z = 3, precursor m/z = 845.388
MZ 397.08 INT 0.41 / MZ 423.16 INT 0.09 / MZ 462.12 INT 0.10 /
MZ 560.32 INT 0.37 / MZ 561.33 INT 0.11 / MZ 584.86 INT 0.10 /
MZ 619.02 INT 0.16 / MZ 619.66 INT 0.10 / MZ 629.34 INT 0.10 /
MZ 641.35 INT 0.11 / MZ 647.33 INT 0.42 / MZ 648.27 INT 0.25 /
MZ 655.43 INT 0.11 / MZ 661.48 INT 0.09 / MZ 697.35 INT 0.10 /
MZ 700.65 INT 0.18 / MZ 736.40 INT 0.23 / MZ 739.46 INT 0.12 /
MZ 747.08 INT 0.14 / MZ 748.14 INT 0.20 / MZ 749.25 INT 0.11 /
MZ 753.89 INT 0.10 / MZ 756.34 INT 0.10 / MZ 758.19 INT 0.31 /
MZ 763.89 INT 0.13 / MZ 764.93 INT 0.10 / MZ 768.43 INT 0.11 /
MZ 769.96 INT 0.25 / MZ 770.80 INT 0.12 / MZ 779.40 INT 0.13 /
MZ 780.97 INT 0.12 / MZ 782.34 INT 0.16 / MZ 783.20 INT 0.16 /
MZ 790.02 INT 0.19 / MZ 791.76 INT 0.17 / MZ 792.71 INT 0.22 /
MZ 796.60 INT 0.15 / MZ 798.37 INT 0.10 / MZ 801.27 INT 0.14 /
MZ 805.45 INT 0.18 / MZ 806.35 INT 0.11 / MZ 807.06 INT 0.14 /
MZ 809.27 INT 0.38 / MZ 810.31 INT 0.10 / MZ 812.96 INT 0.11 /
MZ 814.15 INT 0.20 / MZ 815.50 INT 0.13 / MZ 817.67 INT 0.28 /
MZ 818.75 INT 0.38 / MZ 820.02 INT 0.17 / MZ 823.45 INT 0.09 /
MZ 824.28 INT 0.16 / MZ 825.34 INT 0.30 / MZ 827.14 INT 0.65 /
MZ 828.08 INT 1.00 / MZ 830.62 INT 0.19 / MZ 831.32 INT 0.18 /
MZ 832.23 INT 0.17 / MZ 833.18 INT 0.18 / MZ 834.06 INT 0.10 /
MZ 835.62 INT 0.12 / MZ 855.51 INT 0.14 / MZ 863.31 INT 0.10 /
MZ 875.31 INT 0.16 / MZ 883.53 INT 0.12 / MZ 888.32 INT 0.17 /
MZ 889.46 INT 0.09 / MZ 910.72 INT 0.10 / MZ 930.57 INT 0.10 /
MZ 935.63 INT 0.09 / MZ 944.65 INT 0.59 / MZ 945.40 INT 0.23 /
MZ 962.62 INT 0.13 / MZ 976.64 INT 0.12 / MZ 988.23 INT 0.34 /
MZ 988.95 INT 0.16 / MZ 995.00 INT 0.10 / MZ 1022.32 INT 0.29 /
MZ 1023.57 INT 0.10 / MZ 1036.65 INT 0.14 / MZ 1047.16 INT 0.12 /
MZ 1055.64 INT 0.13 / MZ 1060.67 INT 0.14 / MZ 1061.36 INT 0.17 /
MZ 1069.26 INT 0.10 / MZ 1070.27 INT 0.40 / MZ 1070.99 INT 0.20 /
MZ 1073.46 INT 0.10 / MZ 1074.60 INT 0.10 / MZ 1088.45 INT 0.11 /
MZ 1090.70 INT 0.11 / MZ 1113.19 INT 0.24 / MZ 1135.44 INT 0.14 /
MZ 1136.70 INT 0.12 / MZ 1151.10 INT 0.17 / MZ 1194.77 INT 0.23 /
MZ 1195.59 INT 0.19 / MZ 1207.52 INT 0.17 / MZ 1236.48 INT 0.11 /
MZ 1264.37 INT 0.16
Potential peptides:
- RAEDYPIDLYYLM[Oxidation]DLSYSM[Dioxidation]K, 0.80
Observed mass: 2533.142 Da
Peak annotations:
mz,ion
397.08,y3
560.32,y4
561.33,y4+i
619.02,b10(2+)
647.33,y5
830.62,b13(2+)
875.31,y7
944.65,b15(2+)
988.23,b16(2+)
1022.32,y8
1073.46,b9
1113.19,b18(2+)
1135.44,y9
1194.77,b19(2+)
1236.48,b10

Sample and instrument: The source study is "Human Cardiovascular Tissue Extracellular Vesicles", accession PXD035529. Sample conditions: organism: Homo sapiens; material: carotid artery tissue extracellular vesicles. Protease: trypsin. The instrument in this experiment was Orbitrap Fusion Lumos; ions were fragmented by CID. Fragment masses are of low resolution, good to about 0.5 m/z.